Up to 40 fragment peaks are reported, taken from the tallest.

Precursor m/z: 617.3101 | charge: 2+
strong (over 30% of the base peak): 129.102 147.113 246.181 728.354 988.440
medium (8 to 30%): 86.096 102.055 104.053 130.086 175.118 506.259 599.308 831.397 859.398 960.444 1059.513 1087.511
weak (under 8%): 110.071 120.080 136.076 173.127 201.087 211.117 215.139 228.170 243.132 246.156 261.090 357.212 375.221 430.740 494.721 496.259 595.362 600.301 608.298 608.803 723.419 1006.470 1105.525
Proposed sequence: AREIEEMEVK
Est. probability: 0.99
Could also be: none
Mods: none
Elemental formula: C51H88N14O19S
Calculated mass: 1232.6071 Da
Explained intensity: 89%
Order taken from the database: A1-R2, E3-E5
Peak assignments: 988.44 b8, 147.11 y1, 246.18 y2, 129.10 y1-H2O, 728.35 b6, 859.40 b7, 130.09 y1-NH3, 1087.51 b9, 960.44 a8, 102.06 imm(E), 831.40 a7, 104.05 imm(M), 1059.51 a9, 599.31 b5, 86.10 imm(L/I), 506.26 y4, 608.80 p-NH3(2+), 608.30 p-H2O(2+), 211.12 b2-NH3, 228.17 y2-H2O, 261.09 int. EM, 243.13 int. EI, 215.14 int. EI-CO, 357.21 y3-H2O, 1006.47 y8, 375.22 y3, 494.72 b8(2+)

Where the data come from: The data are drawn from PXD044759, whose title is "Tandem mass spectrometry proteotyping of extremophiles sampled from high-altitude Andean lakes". Environmental isolates cultivated from high-altitude Andean lakes were identified by tandem mass spectrometry proteotyping and compared with 16S rRNA gene sequencing. This dataset holds the shotgun proteome of isolate SS13, a potential new genus related to Chromatiaceae/Alteromonadaceae, searched against a Rheinheimera pan-proteome and its own genome-derived database. Cells grown in liquid culture; proteins loaded on SP3 beads, reduced, alkylated and trypsin-digested; peptides analysed by shotgun LC-MS/MS on a Q Exactive HF. Recorded for this sample: organism: unclassified Chromatiaceae bacterium; strain: isolate SS13; material: cells. The digest was prepared with trypsin. The measurements were made on Q Exactive HF.